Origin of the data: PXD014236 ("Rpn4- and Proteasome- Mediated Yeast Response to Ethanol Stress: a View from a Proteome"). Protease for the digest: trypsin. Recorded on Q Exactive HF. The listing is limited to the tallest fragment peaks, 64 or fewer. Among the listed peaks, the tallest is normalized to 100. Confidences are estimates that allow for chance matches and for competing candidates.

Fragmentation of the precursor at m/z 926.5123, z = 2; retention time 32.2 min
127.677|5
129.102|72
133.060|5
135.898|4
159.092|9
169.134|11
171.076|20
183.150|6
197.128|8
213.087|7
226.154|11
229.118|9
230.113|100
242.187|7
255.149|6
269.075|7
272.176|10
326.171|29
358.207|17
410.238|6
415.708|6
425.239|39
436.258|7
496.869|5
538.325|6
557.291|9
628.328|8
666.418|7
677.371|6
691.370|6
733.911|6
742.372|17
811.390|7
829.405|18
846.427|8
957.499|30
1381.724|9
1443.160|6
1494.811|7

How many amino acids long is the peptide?
Length: 17 residues.

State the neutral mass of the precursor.
Computed: 1851.010 Da. Method: (m/z − 1.00728) × 2.

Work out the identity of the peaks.
m/z 133.060: y1 +N
m/z 230.113: y2 +P
m/z 358.207: y3 +K
m/z 557.291: b5
m/z 628.328: b6 +A
m/z 742.372: b7 +N
m/z 829.405: b8 +S
m/z 957.499: b9 +K
m/z 1381.724: b13
m/z 691.370: b13²⁺
m/z 1494.811: b14 +I
m/z 213.087: y2-NH3
m/z 410.238: b4-H2O
m/z 811.390: b8-H2O
m/z 169.134: internal PV-CO
m/z 197.128: internal PV
m/z 226.154: internal KP
m/z 229.118: internal VE
m/z 242.187: internal IK
m/z 326.171: internal PVE
m/z 425.239: internal PVEV
m/z 538.325: internal PVEVI
m/z 666.418: internal PVEVIK

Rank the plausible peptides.
KAVEEANSKPVEVIKPN
Estimated confidence: 99%
Other candidates: n/a

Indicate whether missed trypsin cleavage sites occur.
missed=1; after K1.